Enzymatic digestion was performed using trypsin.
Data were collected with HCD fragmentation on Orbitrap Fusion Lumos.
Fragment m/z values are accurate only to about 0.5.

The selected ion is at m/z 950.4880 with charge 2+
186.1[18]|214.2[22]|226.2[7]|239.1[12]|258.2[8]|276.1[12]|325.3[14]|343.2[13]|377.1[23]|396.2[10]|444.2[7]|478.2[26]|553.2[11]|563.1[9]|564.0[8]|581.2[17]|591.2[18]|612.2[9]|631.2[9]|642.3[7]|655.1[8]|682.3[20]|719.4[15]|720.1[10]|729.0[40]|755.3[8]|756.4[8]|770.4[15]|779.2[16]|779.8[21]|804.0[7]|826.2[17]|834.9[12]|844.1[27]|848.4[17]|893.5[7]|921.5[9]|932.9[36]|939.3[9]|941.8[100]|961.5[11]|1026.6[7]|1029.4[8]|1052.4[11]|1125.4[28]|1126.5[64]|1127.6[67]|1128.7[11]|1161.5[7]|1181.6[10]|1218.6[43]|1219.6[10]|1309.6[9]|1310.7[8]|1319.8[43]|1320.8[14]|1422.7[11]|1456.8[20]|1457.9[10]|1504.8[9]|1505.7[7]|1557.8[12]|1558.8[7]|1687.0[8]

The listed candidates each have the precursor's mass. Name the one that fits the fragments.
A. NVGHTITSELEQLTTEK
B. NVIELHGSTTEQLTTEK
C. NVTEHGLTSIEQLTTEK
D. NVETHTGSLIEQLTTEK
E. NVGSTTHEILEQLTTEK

Candidate D. For the b and y ions, the match counts are 17 for A, 15 for B, 22 for C, 29 for D and 18 for E.

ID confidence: 0.99
Peak labels: 186.1 (a2) | 214.2 (b2) | 258.2 (y2-H2O) | 276.1 (y2) | 343.2 (b3) | 377.1 (y3) | 444.2 (b4) | 478.2 (y4) | 553.2 (a5) | 563.1 (b5-H2O) | 581.2 (b5) | 591.2 (y5) | 682.3 (b6) | 719.4 (y6) | 729.0 (y13(2+)) | 770.4 (y14-H2O(2+)) | 779.8 (y14(2+)) | 804.0 (b15-H2O(2+)) | 826.2 (b8) | 834.9 (y15-H2O(2+)) | 844.1 (y15(2+)) | 848.4 (y7) | 893.5 (y16(2+)) | 921.5 (b9-H2O) | 939.3 (b9) | 941.8 (precursor-H2O(2+)) | 961.5 (y8) | 1052.4 (b10) | 1161.5 (y10) | 1181.6 (b11) | 1218.6 (y11) | 1219.6 (y11 isotope) | 1309.6 (b12) | 1310.7 (b12 isotope) | 1319.8 (y12) | 1320.8 (y12 isotope) | 1422.7 (b13) | 1456.8 (y13) | 1457.9 (y13 isotope) | 1557.8 (y14) | 1558.8 (y14 isotope) | 1687.0 (y15)